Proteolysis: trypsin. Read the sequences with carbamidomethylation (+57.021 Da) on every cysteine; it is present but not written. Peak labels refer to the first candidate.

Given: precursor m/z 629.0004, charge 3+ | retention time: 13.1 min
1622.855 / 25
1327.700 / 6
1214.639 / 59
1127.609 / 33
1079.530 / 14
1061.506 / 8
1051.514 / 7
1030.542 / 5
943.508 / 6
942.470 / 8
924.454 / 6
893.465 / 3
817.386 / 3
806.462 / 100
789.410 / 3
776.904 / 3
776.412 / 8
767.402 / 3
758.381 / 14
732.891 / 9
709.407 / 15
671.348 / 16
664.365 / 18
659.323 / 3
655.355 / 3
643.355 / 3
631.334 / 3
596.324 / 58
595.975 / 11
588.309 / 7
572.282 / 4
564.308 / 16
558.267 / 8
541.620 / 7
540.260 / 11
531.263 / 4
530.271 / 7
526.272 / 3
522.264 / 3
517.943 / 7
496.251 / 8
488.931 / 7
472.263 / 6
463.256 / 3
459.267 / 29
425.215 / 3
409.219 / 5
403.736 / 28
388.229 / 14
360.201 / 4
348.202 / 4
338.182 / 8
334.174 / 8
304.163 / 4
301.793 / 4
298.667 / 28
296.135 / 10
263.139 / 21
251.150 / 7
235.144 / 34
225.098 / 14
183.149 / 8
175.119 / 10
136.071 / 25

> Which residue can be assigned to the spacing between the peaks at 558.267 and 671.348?
A residue mass of 113.084, that of leucine or isoleucine (L/I), matches the observed gap of 113.081.

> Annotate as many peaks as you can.
175.119: y1
225.098: int SH
235.144: a2
251.150: int HL
263.139: b2
296.135: int ASH
298.667: y6++
334.174: b3
338.182: int SHL
348.202: int HPL
388.229: y4
403.736: y8++
409.219: int ASHL
425.215: int SHLS
459.267: y5
472.263: y9++
517.943: y15+++
530.271: a5
531.263: b10-H2O++
540.260: b10++
541.620: y16+++
558.267: b5
564.308: y11++
595.975: y17+++
596.324: y6
643.355: a6
655.355: y13-H2O++
664.365: y13++
671.348: b6
709.407: y7
732.891: y14++
758.381: b7
767.402: y15-H2O++
776.412: y15++
806.462: y8
893.465: y17++
924.454: b9-H2O
942.470: b9
943.508: y9
1030.542: y10
1061.506: b10-H2O
1079.530: b10
1127.609: y11
1214.639: y12
1327.700: y13
1622.855: y16

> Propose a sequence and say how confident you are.
VYASHLSPSHPLHAAAAR
Chance of being right: 0.99
Alternative assignments: none